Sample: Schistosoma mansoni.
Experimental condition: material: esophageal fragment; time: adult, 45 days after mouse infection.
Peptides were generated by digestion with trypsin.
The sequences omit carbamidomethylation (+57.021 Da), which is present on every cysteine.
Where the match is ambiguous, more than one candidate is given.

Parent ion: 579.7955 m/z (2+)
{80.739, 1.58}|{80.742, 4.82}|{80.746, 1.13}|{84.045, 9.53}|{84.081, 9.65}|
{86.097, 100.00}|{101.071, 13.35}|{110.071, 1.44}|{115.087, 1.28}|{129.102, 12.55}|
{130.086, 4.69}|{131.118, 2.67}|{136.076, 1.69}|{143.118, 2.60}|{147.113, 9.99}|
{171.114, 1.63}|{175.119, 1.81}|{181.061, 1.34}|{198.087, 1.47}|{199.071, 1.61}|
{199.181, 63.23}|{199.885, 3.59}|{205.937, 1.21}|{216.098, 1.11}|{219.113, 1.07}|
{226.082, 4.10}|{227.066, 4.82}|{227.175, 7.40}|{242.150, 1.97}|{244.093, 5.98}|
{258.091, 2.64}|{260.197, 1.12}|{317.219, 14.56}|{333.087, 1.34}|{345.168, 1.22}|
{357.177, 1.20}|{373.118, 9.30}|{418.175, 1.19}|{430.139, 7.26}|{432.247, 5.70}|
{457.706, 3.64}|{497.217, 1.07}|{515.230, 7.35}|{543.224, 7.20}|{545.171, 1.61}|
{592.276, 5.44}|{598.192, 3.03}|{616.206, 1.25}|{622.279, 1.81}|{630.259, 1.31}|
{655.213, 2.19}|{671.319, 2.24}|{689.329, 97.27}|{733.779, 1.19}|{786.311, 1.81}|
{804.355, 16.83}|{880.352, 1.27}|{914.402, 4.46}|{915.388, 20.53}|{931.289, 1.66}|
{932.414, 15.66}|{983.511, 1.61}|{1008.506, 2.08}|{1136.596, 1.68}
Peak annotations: 147.113 is y_1, 260.197 is y_2, 317.219 is y_3, 432.247 is y_4, 592.276 is y_5, 689.329 is y_6, 345.168 is y_6++, 804.355 is y_7, 932.414 is y_8, 227.175 is b_2, 129.102 is y_1-H2O, 130.086 is y_1-NH3, 671.319 is y_6-H2O, 914.402 is y_8-H2O, 915.388 is y_8-NH3, 457.706 is y_8-H2O++, 199.181 is a_2, 143.118 is int GI-CO, 171.114 is int GI, 216.098 is int QD-CO, 242.150 is int IQ, 244.093 is int QD, 258.091 is int PC, 333.087 is int CDG, 357.177 is int IQD, 373.118 is int DPC, 430.139 is int PCDG, 543.224 is int PCDGI, 84.045 is immonium Q-NH3, 84.081 is immonium K-NH3, 86.097 is immonium L/I, 101.071 is immonium Q
Top candidate: LIQDPCDGIK
ID confidence: 99%
Other contenders: none in contention
Monoisotopic mass: 1157.5751 Da; Mass error: +1.2 ppm; Share of listed intensity explained: 87%; Cleavages seen: 8 of 9; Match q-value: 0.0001; From protein: E2 ubiquitin-conjugating enzyme (Q2MK73); Taxon: Schistosoma mansoni; Measured neutral mass: 1157.576 Da; Order taken from the database: none